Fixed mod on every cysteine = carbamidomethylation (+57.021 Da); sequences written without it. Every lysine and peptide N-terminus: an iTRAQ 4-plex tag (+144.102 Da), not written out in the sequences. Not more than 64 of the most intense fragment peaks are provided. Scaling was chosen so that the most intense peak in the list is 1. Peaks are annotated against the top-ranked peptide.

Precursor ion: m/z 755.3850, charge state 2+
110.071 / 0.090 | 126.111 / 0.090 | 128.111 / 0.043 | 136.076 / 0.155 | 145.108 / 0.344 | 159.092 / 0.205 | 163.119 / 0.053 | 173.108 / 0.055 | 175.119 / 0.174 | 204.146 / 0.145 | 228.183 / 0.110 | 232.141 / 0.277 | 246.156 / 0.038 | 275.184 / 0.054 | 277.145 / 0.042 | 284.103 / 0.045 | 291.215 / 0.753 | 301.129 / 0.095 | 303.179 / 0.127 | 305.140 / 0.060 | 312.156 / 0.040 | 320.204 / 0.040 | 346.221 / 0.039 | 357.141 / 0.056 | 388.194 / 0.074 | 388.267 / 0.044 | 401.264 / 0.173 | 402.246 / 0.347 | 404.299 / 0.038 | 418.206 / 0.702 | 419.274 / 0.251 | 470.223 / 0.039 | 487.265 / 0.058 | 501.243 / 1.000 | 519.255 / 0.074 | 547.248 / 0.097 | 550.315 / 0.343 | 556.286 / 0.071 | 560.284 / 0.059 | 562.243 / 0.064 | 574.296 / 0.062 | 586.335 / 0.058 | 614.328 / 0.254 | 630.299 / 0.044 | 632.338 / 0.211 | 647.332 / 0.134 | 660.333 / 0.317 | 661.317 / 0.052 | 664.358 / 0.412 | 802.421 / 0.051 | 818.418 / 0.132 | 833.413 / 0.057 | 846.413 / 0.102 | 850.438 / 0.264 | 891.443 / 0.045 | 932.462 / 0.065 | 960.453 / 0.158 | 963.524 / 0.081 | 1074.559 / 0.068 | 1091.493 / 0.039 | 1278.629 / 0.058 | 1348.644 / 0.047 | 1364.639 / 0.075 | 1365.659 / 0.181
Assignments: {"145.108": "intact tag", "159.092": "imm W", "204.146": "a1", "232.141": "b1", "275.184": "a2", "291.215": "y1", "301.129": "WN internal", "303.179": "b2", "401.264": "y2-H2O", "402.246": "y2-NH3", "418.206": "b3", "419.274": "y2", "519.255": "a4", "547.248": "b4", "550.315": "y3", "632.338": "a5", "647.332": "y4-NH3", "660.333": "b5", "664.358": "y4", "818.418": "a6", "833.413": "y5-NH3", "846.413": "b6", "850.438": "y5", "932.462": "a7", "960.453": "b7", "963.524": "y6", "1074.559": "y7-H2O", "1091.493": "b8", "1278.629": "y9"}
Sequence: SADT(fo)LWNMQK (0.90)
Modifications: formylation on T4; Monoisotopic mass: 1508.7537 Da; Precursor mass error: +1.2 ppm; Share of listed intensity explained: 64%; Bond coverage: 9 of 9; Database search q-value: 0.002; From protein: L-lactate dehydrogenase C chain (Ldhc, P00342); Location: 319-328; Measured neutral mass: 1508.755 Da; Residues the ladder does not order: none

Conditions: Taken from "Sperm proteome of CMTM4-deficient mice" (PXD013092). This one is from Mus musculus. Recorded for this sample: material: sperm; itraq mix: Cmtm4 knockout and wild type. Enzymatic digestion was performed using trypsin. MS used: Q Exactive.